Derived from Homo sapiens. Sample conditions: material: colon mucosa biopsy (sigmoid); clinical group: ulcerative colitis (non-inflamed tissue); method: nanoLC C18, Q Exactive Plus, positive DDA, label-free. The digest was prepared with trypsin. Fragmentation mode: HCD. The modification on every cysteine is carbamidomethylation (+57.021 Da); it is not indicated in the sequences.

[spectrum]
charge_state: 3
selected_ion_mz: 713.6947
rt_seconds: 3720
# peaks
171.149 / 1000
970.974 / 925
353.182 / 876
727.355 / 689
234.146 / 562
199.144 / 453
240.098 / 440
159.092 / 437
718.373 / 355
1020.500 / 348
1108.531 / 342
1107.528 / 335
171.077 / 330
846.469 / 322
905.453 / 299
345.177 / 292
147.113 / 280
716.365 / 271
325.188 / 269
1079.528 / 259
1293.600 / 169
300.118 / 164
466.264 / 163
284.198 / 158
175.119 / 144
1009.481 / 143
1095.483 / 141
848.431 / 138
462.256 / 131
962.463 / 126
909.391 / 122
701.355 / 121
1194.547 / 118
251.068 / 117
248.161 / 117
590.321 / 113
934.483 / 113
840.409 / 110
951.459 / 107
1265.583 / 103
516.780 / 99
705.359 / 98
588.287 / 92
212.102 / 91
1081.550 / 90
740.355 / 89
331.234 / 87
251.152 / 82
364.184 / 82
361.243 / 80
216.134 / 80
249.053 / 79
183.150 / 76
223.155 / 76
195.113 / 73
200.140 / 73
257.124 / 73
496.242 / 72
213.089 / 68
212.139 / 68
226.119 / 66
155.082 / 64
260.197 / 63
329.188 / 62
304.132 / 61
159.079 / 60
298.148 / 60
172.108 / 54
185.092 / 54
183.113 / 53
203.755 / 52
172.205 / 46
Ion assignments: 147.113: y1, 234.146: y2, 462.256: y4, 590.321: y5, 718.373: y6, 846.469: y7, 516.780: y8(2+), 848.431: y14(2+), 905.453: y15(2+), 970.974: y16(2+), 1020.500: y17(2+), 199.144: b2, 1107.528: b10, 1293.600: b11, 216.134: y2-18, 345.177: y3-18, 701.355: y6-17, 962.463: y16-17(2+), 171.149: a2, 1079.528: a10, 257.124: internal-QQ, 159.092: imm. W, 1108.531: b10 iso1
Proposed sequence: VVMNSREYGAWKQQVESK, 99%
Calculated mass: 2138.0579 Da
Mass error: +2.1 ppm
Explained intensity: 52%
Bonds covered: 11 of 17
Protein's organism: Homo sapiens
Measured neutral mass: 2138.062 Da